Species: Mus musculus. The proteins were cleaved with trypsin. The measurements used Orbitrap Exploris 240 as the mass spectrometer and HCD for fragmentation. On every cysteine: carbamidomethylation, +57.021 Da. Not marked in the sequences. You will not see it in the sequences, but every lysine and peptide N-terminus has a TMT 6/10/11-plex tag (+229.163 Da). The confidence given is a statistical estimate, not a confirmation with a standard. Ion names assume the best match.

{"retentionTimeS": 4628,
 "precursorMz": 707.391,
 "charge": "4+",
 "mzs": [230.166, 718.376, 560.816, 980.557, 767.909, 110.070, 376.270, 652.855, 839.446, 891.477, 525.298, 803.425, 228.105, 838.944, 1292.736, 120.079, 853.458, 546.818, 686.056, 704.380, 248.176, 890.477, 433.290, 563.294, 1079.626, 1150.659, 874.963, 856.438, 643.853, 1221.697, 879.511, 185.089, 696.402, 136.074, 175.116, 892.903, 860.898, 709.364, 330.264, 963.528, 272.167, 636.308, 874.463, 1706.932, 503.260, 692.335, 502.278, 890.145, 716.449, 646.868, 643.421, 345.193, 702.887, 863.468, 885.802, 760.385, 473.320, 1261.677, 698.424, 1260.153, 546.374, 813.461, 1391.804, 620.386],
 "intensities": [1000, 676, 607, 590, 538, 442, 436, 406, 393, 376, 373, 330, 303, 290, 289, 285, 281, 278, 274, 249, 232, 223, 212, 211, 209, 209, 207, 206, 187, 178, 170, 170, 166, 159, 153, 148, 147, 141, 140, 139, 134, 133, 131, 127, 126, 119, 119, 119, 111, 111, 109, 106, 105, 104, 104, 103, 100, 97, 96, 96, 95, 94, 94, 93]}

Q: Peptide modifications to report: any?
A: Yes. Present: deamidation on N1.

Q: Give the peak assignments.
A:
175.116 → y1 +R
272.167 → y2 +P
716.449 → y4 +SK
879.511 → y5 +Y
980.557 → y6 +T
1079.626 → y7 +V
1150.659 → y8 +A
1221.697 → y9 +A
1292.736 → y10 +A
646.868 → y10^2+
1391.804 → y11 +V
696.402 → y11^2+
1706.932 → y14 +PSM
345.193 → b1 +N[Deamidated]
563.294 → b3 +FA
692.335 → b4 +E
525.298 → b5^2+ +K
560.816 → b6^2+ +A
652.855 → b8^2+ +PS
718.376 → b9^2+ +M
767.909 → b10^2+ +V
803.425 → b11^2+ +A
838.944 → b12^2+ +A
874.463 → b13^2+ +A
963.528 → y6-NH3
643.853 → b8-H2O^2+
709.364 → b9-H2O^2+
702.887 → precursor-H2O^4+
185.089 → internal PS
120.079 → immonium F
136.074 → immonium Y
230.166 → cleaved tag
839.446 → b12^2+ 13C
874.963 → b13^2+ 13C

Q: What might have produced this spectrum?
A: N[Deamidated]FAEKAPSMVAAAVTYSKPR
Reliability: firm, 99%

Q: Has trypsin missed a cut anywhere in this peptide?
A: 1 skipped, after K5.

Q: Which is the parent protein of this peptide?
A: ATP synthase F(0) complex subunit g, mitochondrial (Atp5mg, Q9CPQ8), residues 7 to 26.

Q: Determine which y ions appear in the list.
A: y1, y2, y4, y5, y6, y7, y8, y9, y10, y11 and y14.

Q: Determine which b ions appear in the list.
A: b1, b3, b4, b5, b6, b8, b9, b10, b11, b12 and b13.